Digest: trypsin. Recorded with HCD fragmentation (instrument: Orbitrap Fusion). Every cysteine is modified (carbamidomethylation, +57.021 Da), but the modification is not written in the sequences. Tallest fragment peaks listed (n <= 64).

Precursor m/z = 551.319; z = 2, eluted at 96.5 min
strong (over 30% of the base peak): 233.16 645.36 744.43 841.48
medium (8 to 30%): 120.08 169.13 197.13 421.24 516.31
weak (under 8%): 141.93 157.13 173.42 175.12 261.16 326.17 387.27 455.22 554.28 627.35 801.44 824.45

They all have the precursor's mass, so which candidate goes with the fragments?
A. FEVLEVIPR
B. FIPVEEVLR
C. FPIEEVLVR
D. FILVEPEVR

B. For the b and y ions, the match counts are 1 for A, 8 for B, 3 for C and 4 for D.

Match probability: 0.99
Peak labels: {"841.48": "y7", "645.36": "y5", "744.43": "y6", "233.16": "a2", "169.13": "internal PV-CO", "421.24": "y7++", "120.08": "immonium F", "516.31": "y4", "197.13": "internal PV", "175.12": "y1", "387.27": "y3", "455.22": "internal PVEE", "326.17": "internal PVE", "261.16": "b2", "824.45": "y7-NH3", "554.28": "internal PVEEV", "627.35": "y5-H2O"}